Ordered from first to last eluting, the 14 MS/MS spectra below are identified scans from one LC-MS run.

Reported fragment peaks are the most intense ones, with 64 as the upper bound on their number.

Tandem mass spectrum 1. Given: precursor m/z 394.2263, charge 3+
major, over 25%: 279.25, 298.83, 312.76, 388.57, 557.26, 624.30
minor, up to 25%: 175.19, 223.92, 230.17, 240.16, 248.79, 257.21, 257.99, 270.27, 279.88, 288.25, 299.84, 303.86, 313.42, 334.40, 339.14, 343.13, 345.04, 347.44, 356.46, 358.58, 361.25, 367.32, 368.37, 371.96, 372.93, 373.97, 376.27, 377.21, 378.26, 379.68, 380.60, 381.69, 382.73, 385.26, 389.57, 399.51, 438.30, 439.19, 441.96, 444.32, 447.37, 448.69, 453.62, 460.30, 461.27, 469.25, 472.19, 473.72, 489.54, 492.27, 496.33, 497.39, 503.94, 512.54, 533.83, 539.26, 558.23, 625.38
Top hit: [TMT6plex]-HEQPATLR - 99%
Matched peaks: 175.19: y1; 460.30: y4; 557.26: y5; 279.25: y5²⁺; 367.32: b1; 496.33: b2; 248.79: b2²⁺; 624.30: b3; 312.76: b3²⁺; 361.25: b4²⁺; 447.37: b6²⁺; 388.57: precursor-H2O³⁺; 368.37: b1 isotope; 461.27: y4 isotope; 497.39: b2 isotope; 558.23: y5 isotope; 625.38: b3 isotope

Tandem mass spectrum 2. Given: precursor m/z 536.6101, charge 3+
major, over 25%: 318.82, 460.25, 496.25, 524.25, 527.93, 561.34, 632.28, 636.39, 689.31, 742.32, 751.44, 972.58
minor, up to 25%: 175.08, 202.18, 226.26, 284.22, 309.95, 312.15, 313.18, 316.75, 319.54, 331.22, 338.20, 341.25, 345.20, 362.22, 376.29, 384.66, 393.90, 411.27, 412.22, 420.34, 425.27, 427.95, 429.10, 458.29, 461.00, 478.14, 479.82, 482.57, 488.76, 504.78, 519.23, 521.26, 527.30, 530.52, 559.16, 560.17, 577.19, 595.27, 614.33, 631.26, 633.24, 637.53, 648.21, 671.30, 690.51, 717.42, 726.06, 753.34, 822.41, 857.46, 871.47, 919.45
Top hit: [TMT6plex]-MAEAGPADPQVHR - 99%
Matched peaks: 175.08: y1; 312.15: y2; 411.27: y3; 636.39: y5; 318.82: y5²⁺; 751.44: y6; 376.29: y6²⁺; 822.41: y7; 919.45: y8; 460.25: y8²⁺; 488.76: y9²⁺; 524.25: y10²⁺; 561.34: b3; 632.28: b4; 689.31: b5; 393.90: b6²⁺; 857.46: b7; 972.58: b8; 717.42: b12²⁺; 521.26: y4-H2O; 479.82: y9-H2O²⁺; 614.33: b4-H2O; 671.30: b5-H2O; 420.34: b7-H2O²⁺; 633.24: b4 isotope; 637.53: y5 isotope; 690.51: b5 isotope

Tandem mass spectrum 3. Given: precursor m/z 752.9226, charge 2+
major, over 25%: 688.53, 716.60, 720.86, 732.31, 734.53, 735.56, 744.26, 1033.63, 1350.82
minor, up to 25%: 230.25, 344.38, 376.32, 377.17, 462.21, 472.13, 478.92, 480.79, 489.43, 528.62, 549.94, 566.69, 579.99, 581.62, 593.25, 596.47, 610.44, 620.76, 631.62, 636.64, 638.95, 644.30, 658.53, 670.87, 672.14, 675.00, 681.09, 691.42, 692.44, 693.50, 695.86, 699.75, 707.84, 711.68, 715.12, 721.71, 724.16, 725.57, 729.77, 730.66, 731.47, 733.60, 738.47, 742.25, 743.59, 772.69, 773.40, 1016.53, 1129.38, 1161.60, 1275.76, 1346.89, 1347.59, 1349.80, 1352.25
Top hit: [TMT6plex]-NQAETNELK[TMT6plex] - 98%
Matched peaks: 376.32: y1; 489.43: y2; 732.31: y4; 1033.63: y7; 1161.60: y8; 581.62: y8²⁺; 344.38: b1; 472.13: b2; 672.14: b4; 773.40: b5; 1016.53: b7; 1129.38: b8; 744.26: precursor-H2O²⁺

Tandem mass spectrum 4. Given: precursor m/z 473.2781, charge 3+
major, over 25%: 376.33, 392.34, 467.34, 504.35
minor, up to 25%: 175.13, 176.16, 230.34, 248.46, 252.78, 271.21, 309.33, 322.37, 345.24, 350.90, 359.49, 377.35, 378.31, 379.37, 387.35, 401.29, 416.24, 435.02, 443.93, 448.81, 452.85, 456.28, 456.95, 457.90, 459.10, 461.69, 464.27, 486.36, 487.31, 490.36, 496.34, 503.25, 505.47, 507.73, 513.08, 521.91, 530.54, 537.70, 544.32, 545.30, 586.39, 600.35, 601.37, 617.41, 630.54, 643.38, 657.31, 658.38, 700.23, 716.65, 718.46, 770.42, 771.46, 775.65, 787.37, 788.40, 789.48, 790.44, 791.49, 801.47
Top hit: [TMT6plex]-EHFGTLQK[TMT6plex] - 99%
Matched peaks: 376.33: y1; 504.35: y2; 617.41: y3; 718.46: y4; 775.65: y5; 461.69: y6²⁺; 496.34: b2; 643.38: b3; 801.47: b5; 401.29: b5²⁺; 457.90: b6²⁺; 521.91: b7²⁺; 452.85: y6-H2O²⁺; 392.34: b5-H2O²⁺; 448.81: b6-H2O²⁺; 350.90: b4²⁺ or y4-H2O²⁺; 467.34: precursor-H2O³⁺; 377.35: y1 isotope; 505.47: y2 isotope

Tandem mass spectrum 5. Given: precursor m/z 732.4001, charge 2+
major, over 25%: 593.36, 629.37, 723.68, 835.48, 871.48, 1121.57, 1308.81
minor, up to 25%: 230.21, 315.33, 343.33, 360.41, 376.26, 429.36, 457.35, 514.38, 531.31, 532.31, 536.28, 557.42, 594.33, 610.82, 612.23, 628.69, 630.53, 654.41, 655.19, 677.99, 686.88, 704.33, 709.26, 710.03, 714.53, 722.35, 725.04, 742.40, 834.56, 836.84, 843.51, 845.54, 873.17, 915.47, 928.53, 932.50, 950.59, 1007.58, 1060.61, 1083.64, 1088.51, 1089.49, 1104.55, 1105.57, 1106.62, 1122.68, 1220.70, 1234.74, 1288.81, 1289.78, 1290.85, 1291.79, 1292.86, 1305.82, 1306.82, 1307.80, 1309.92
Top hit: [TMT6plex]-LNGDIEGC[Carbamidomethyl]K[TMT6plex] - 99%
Matched peaks: 376.26: y1; 536.28: y2; 593.36: y3; 722.35: y4; 835.48: y5; 950.59: y6; 1007.58: y7; 1121.57: y8; 343.33: b1; 457.35: b2; 514.38: b3; 629.37: b4; 742.40: b5; 871.48: b6; 928.53: b7; 1088.51: b8; 704.33: y4-H2O; 932.50: y6-H2O; 1104.55: y8-NH3; 315.33: a1; 429.36: a2; 714.53: a5; 843.51: a6; 1060.61: a8; 723.68: precursor-H2O²⁺; 594.33: y3 isotope; 630.53: b4 isotope; 1089.49: b8 isotope; 1105.57: y8-NH3 isotope; 1122.68: y8 isotope

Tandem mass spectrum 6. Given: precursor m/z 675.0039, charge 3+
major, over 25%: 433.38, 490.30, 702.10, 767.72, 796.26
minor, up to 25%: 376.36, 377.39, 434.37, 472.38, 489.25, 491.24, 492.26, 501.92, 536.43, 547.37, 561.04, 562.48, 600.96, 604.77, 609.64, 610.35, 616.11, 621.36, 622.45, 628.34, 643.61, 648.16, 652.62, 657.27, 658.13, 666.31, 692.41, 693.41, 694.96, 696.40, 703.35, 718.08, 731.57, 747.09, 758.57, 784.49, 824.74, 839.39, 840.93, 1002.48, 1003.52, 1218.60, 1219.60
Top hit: [TMT6plex]-AMDEYYSEIAMGGK[TMT6plex] - 99%
Matched peaks: 376.36: y1; 433.38: y2; 490.30: y3; 621.36: y4; 692.41: y5; 839.39: b5; 1002.48: b6; 1218.60: b8; 666.31: b9²⁺; 702.10: b10²⁺; 767.72: b11²⁺; 824.74: b13²⁺; 472.38: y3-H2O; 536.43: b7-H2O²⁺; 600.96: b8-H2O²⁺; 758.57: b11-H2O²⁺; 796.26: y12²⁺ or b12²⁺; 377.39: y1 isotope; 434.37: y2 isotope; 491.24: y3 isotope; 622.45: y4 isotope; 693.41: y5 isotope

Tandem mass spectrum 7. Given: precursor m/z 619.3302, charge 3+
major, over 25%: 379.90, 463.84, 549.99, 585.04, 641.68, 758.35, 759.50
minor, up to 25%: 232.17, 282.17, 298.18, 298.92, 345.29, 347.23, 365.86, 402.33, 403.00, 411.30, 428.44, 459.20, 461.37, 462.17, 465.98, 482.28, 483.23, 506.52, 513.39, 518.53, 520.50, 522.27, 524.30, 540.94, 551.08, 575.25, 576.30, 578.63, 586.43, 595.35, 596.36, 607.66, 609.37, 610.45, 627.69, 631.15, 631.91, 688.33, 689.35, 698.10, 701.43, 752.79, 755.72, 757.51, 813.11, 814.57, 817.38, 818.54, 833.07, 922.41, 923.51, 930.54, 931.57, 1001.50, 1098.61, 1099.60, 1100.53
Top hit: [TMT6plex]-DHLYPALELLDDGR - 99%
Matched peaks: 232.17: y2; 347.23: y3; 462.17: y4; 575.25: y5; 688.33: y6; 817.38: y7; 930.54: y8; 1001.50: y9; 1098.61: y10; 549.99: y10²⁺; 345.29: b1; 482.28: b2; 595.35: b3; 298.18: b3²⁺; 758.35: b4; 379.90: b4²⁺; 463.84: b6²⁺; 520.50: b7²⁺; 585.04: b8²⁺; 641.68: b9²⁺; 698.10: b10²⁺; 755.72: b11²⁺; 813.11: b12²⁺; 483.23: b2 isotope; 576.30: y5 isotope; 596.36: b3 isotope; 689.35: y6 isotope; 759.50: b4 isotope; 818.54: y7 isotope; 931.57: y8 isotope

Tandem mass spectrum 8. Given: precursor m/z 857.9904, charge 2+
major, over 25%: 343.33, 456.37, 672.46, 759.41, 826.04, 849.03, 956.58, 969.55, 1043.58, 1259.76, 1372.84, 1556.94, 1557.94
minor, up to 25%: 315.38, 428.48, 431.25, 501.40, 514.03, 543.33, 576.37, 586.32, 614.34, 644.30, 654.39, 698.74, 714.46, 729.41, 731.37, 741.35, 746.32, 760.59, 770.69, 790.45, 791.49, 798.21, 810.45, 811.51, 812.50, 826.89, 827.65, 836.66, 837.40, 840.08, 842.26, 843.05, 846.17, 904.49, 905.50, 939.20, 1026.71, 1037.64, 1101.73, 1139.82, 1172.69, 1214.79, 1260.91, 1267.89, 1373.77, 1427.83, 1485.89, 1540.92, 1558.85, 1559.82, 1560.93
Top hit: [TMT6plex]-LLSESPIGLQC[Carbamidomethyl]LR - 99%
Matched peaks: 576.37: y4; 746.32: y6; 956.58: y8; 1043.58: y9; 1172.69: y10; 1259.76: y11; 1372.84: y12; 343.33: b1; 456.37: b2; 543.33: b3; 672.46: b4; 759.41: b5; 969.55: b7; 1026.71: b8; 1139.82: b9; 1267.89: b10; 1427.83: b11; 1540.92: b12; 431.25: y3-NH3; 729.41: y6-NH3; 654.39: b4-H2O; 741.35: b5-H2O; 315.38: a1; 428.48: a2; 644.30: a4; 731.37: a5; 849.03: precursor-H2O²⁺; 760.59: b5 isotope; 1260.91: y11 isotope; 1373.77: y12 isotope

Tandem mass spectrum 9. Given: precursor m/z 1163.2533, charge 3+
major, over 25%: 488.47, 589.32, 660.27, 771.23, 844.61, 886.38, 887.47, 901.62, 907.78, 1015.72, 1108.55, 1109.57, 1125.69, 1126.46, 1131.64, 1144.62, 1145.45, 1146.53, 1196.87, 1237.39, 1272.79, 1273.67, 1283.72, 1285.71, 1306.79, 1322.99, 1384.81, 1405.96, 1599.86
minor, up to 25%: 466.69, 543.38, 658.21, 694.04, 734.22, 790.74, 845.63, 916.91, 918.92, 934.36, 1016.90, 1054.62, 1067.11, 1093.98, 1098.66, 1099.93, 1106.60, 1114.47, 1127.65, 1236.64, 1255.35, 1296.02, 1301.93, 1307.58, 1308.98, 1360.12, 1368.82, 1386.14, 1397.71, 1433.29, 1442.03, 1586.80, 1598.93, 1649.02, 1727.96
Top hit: [TMT6plex]-EALDLDPAAASTTIESC[Carbamidomethyl]QLQENGPSATTVIR - 99%
Matched peaks: 488.47: y4; 589.32: y5; 660.27: y6; 844.61: y8; 901.62: y9; 1015.72: y10; 1144.62: y11; 1272.79: y12; 1146.53: y21²⁺; 1301.93: y25²⁺; 543.38: b3; 886.38: b6; 1054.62: b8; 1125.69: b9; 1196.87: b10; 1283.72: b11; 1384.81: b12; 1598.93: b14; 1727.96: b15; 1108.55: b19²⁺; 1237.39: b21²⁺; 1322.99: b23²⁺; 1368.82: y13-NH3; 1099.93: b19-H2O²⁺; 1405.96: b25-H2O²⁺; 845.63: y8 isotope; 887.47: b6 isotope; 1016.90: y10 isotope; 1145.45: y11 isotope; 1273.67: y12 isotope

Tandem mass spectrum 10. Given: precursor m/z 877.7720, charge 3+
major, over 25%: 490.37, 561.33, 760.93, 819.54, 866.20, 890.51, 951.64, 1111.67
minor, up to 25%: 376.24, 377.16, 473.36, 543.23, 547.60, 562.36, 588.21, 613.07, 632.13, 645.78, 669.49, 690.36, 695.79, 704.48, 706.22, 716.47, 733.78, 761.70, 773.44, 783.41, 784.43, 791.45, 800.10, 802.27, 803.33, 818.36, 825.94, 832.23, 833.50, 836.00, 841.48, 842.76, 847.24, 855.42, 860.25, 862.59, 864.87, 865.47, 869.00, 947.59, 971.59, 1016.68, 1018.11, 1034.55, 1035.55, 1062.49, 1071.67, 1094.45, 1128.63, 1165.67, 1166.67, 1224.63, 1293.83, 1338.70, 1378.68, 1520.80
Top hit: [TMT6plex]-ALEYLAGSMQNLC[Carbamidomethyl]C[Carbamidomethyl]TEANK[TMT6plex] - 99%
Matched peaks: 376.24: y1; 490.37: y2; 561.33: y3; 690.36: y4; 791.45: y5; 1111.67: y7; 1224.63: y8; 1338.70: y9; 733.78: y10²⁺; 842.76: y12²⁺; 819.54: b5; 890.51: b6; 947.59: b7; 1034.55: b8; 1165.67: b9; 704.48: b11²⁺; 1520.80: b12; 760.93: b12²⁺; 971.59: b15²⁺; 1071.67: b17²⁺; 1128.63: b18²⁺; 473.36: y2-NH3; 773.44: y5-H2O; 1094.45: y7-NH3; 1062.49: b17-H2O²⁺; 543.23: b3 or y3-H2O; 377.16: y1 isotope; 562.36: y3 isotope; 1166.67: b9 isotope

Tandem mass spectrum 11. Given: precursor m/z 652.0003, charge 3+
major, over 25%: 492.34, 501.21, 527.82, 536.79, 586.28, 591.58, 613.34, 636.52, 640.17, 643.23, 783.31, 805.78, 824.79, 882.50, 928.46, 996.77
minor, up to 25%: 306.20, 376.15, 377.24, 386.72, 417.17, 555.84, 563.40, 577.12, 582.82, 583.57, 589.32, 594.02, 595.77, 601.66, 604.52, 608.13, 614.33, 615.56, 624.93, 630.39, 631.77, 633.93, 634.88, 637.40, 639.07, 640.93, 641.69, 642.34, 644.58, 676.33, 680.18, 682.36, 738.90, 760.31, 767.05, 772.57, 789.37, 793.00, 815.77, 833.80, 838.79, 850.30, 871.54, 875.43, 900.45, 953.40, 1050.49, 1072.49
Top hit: [TMT6plex]-WWGLQTAVENYAMR - 99%
Matched peaks: 306.20: y2; 783.31: y6; 882.50: y7; 953.40: y8; 527.82: y9²⁺; 591.58: y10²⁺; 772.57: b4; 900.45: b5; 536.79: b7²⁺; 586.28: b8²⁺; 789.37: b11²⁺; 824.79: b12²⁺

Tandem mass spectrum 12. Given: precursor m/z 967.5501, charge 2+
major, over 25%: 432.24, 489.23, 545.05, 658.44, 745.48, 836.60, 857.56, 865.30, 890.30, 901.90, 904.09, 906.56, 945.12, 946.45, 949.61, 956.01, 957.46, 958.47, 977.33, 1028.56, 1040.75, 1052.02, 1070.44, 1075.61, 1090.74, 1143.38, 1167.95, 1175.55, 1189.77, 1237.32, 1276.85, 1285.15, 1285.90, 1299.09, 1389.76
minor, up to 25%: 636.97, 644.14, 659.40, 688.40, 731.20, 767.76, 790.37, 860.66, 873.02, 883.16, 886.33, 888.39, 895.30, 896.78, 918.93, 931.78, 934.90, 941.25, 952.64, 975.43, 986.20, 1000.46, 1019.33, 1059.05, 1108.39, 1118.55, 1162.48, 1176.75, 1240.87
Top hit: [TMT6plex]-SDILTFALVGSNQIAR - 99%
Matched peaks: 688.40: y6; 745.48: y7; 957.46: y9; 1028.56: y10; 1175.55: y11; 1276.85: y12; 1389.76: y13; 432.24: b2; 658.44: b4; 906.56: b6; 977.33: b7; 1090.74: b8; 1189.77: b9; 888.39: b6-H2O; 958.47: precursor-H2O²⁺; 659.40: b4 isotope

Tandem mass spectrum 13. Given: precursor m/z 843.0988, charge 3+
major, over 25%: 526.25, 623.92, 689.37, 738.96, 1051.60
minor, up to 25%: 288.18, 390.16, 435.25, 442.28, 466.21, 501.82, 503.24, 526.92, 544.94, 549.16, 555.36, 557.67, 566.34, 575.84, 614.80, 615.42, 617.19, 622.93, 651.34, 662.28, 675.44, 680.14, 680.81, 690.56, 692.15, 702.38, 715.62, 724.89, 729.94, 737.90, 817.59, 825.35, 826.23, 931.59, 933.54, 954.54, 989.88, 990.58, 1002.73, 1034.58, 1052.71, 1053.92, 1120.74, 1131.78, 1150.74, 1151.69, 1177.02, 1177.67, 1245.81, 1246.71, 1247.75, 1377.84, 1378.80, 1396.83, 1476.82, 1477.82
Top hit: [TMT6plex]-VLIM[Oxidation]DNAEDMVPEYLNFIR - 99%
Matched peaks: 662.28: y5; 825.35: y6; 954.54: y7; 1051.60: y8; 526.25: y8²⁺; 1150.74: y9; 575.84: y9²⁺; 555.36: b3; 702.38: b4; 1002.73: b7; 501.82: b7²⁺; 1131.78: b8; 566.34: b8²⁺; 1246.71: b9; 623.92: b9²⁺; 1377.84: b10; 689.37: b10²⁺; 1476.82: b11; 738.96: b11²⁺; 933.54: b14²⁺; 1120.74: b17²⁺; 1177.02: b18²⁺; 614.80: b9-H2O²⁺; 729.94: b11-H2O²⁺; 826.23: y6 isotope; 1052.71: y8 isotope; 1151.69: y9 isotope; 1247.75: b9 isotope; 1378.80: b10 isotope; 1477.82: b11 isotope

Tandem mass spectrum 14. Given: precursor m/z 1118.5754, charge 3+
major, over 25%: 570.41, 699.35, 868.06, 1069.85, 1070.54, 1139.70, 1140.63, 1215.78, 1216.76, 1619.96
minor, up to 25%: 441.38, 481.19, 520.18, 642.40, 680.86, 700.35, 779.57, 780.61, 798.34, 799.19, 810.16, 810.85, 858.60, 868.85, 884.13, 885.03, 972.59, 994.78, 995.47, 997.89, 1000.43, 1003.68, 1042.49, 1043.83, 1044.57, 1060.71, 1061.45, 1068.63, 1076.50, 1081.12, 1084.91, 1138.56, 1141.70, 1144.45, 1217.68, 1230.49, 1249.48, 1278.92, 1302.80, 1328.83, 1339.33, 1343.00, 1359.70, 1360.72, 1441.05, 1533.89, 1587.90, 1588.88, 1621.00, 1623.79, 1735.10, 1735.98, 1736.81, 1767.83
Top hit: [TMT6plex]-FPQQQPLFPFQFPYGYPPFVGPQQNR - 99%
Matched peaks: 642.40: y5; 699.35: y6; 798.34: y7; 1042.49: y9; 1139.70: y10; 570.41: y10²⁺; 1302.80: y11; 1359.70: y12; 1619.96: y14; 810.85: y14²⁺; 884.13: y15²⁺; 1441.05: y24²⁺; 858.60: b5; 1068.63: b7; 1215.78: b8; 1587.90: b11; 1735.10: b12; 868.06: b12²⁺; 1278.92: b19²⁺; 700.35: y6 isotope; 799.19: y7 isotope; 1140.63: y10 isotope; 1216.76: b8 isotope; 1360.72: y12 isotope; 1621.00: y14 isotope; 1735.98: b12 isotope

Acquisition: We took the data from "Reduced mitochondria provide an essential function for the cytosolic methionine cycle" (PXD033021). Sampled organism(s): Paratrimastix pyriformis. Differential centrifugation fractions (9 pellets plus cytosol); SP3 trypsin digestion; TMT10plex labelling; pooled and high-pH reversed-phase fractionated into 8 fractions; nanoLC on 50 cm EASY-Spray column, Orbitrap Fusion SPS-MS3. Recorded for this sample: material: cells; tmt channels: differential centrifugation subcellular fractions (LOPIT). Protease used: trypsin. Fragment spectra were generated by CID and measured on Orbitrap Fusion. The fragment scans are low resolution (about ±0.5 m/z).